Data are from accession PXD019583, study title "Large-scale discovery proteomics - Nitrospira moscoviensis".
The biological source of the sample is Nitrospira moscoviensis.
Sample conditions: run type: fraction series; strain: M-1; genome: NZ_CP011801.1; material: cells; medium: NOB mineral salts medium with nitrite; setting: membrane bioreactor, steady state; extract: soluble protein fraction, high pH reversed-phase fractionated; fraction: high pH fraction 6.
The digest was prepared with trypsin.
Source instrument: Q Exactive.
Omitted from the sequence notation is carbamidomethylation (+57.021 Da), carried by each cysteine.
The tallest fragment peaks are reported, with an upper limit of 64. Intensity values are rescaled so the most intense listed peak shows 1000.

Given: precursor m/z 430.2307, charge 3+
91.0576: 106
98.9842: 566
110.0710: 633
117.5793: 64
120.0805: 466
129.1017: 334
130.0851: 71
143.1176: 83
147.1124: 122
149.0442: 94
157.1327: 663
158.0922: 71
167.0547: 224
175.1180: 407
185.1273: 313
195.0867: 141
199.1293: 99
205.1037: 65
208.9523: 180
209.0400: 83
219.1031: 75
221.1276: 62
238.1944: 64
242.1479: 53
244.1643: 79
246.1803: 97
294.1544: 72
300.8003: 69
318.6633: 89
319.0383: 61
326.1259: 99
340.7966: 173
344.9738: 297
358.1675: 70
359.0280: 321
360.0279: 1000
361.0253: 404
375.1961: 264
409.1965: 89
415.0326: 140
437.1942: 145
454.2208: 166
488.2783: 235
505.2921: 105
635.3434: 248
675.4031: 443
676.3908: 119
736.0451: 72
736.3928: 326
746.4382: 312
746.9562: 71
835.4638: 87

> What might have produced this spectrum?
KMGHVTFLAER - 0.99

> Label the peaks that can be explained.
H immonium: 110.0710
F immonium: 120.0805
y1-NH3: 158.0922
y1: 175.1180
b4-NH3 2+: 219.1031
internal GHV: 294.1544
b6-H2O 2+: 318.6633
internal MGH: 326.1259
y3-NH3: 358.1675
y3: 375.1961
b4-NH3: 437.1942
b4: 454.2208
y4: 488.2783
y5: 635.3434
y6: 736.3928
y7: 835.4638

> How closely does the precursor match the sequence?
Referenced to the computed m/z of 430.2325, the error is -4.3 ppm.

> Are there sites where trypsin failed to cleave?
The missed-cleavage count is 1, with no cut after K1.